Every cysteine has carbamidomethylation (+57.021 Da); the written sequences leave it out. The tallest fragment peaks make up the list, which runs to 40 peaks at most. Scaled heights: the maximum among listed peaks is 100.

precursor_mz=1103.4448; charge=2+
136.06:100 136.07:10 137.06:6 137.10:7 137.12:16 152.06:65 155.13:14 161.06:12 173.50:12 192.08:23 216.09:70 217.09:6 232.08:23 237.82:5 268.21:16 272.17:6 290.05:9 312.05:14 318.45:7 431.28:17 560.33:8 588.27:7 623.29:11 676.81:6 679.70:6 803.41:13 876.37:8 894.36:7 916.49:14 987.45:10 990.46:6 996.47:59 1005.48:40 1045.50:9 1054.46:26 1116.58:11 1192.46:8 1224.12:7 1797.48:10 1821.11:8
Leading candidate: K[Label:13C(6)15N(2)]DNQESS[Phospho]DAELSSS[Phospho]EYIK[Label:13C(6)15N(2)] - long shot, 20% or K[Label:13C(6)15N(2)]DNQES[Phospho]SDAELSSS[Phospho]EYIK[Label:13C(6)15N(2)] - long shot, 20% or K[Label:13C(6)15N(2)]DNQESS[Phospho]DAELSS[Phospho]SEYIK[Label:13C(6)15N(2)] - long shot, 15% or K[Label:13C(6)15N(2)]DNQESS[Phospho]DAELS[Phospho]SSEYIK[Label:13C(6)15N(2)] - long shot, 15%
Labelled peaks (top candidate): imm Y (136.07) | y1-H2O (137.12) | y1 (155.13) | y2 (268.21) | y3 (431.28) | y4 (560.33) | b5 (623.29) | y7-H3PO4 (803.41) | b8-H3PO4 (894.36) | y8-H3PO4 (916.49) | y8-H2O (996.47) | y9-H3PO4 (1045.50) | prec-H3PO4++ (1054.46) | y10-H3PO4 (1116.58) | b10 (1192.46)

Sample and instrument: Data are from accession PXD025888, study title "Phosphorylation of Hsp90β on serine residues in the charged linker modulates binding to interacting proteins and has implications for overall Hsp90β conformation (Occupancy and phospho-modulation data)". This one is from Homo sapiens. Spectra were acquired on Orbitrap Fusion.